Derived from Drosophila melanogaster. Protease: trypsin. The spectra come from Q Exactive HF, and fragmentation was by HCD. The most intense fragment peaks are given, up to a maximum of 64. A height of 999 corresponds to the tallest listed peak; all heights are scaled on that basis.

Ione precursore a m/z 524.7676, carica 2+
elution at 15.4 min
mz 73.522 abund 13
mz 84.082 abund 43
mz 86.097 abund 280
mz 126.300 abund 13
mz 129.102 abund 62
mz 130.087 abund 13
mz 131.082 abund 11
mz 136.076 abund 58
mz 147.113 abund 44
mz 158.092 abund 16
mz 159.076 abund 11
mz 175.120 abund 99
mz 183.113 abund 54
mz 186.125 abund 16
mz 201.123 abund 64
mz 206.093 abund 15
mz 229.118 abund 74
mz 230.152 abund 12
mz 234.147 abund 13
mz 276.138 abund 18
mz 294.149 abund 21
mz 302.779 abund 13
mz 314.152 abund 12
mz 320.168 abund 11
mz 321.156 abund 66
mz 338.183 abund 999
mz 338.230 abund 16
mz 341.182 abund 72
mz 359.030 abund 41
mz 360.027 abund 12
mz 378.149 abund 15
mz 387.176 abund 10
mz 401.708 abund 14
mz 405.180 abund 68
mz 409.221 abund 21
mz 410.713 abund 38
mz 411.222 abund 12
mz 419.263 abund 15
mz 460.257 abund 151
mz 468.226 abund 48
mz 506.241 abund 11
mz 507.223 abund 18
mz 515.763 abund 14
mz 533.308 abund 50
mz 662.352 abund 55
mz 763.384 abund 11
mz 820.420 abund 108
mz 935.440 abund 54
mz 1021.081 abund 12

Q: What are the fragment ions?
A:
- y1+, 147.113
- y2+, 234.147
- y3+, 419.263
- y4+, 533.308
- y5+, 662.352
- y6+, 763.384
- y7+, 820.420
- y7++, 410.713
- y8+, 935.440
- y8++, 468.226
- b2+, 229.118
- y1-H2O+, 129.102
- y1-NH3+, 130.087
- y7-H2O++, 401.708
- a2+, 201.123
- parent-H2O++, 515.763
- immonium K-NH3, 84.082
- immonium L/I, 86.097

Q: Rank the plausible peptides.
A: LDGTENK(cam)SK - highly likely